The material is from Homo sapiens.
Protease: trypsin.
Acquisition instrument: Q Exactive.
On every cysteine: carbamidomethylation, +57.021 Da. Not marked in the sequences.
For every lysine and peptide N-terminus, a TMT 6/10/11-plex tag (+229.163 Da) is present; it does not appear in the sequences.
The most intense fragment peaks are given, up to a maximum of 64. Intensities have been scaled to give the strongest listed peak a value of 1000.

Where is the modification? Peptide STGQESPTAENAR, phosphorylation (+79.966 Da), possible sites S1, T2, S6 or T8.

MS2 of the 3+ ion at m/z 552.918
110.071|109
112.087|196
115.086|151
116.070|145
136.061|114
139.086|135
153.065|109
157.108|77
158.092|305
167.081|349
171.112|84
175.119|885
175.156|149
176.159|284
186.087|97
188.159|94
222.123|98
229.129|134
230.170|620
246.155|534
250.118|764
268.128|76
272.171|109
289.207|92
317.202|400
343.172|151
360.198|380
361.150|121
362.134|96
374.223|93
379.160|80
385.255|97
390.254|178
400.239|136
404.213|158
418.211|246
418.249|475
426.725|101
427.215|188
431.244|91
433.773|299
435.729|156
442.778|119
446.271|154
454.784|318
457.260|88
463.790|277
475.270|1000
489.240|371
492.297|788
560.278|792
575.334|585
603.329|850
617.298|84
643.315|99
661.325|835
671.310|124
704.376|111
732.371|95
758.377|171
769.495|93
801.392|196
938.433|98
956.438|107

Site assignment: S6 (STGQES[Phospho]PTAENAR). y6 at 661.325 and y7 at 758.377: consistent with S6, not with T8. For b2 at 418.249, b3 at 475.270 and b4 at 603.329, S6 gives a match and placement on T2 gives none. What is seen for b2 at 418.249, b3 at 475.270 and b4 at 603.329 fits S6 and does not fit S1.

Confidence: secure, 99%
Fragment ions: 475.270 -> b3 | 175.119 -> y1 | 603.329 -> b4 | 661.325 -> y6 | 560.278 -> y5 | 230.170 -> tag ion | 575.334 -> a4 | 246.155 -> y2 | 418.249 -> b2 | 317.202 -> b1 | 360.198 -> y3 | 489.240 -> y4 | 158.092 -> y1-NH3 | 112.087 -> imm. R-NH3 | 801.392 -> b6-H3PO4 | 390.254 -> a2 | 758.377 -> y7 | 343.172 -> y3-NH3 | 400.239 -> b2-H2O | 229.129 -> y2-NH3 | 704.376 -> a5 | 956.438 -> y9-H3PO4 | 643.315 -> y6-H2O | 186.087 -> internal-GQ | 732.371 -> b5 | 289.207 -> a1 | 457.260 -> b3-H2O | 157.108 -> y1-H2O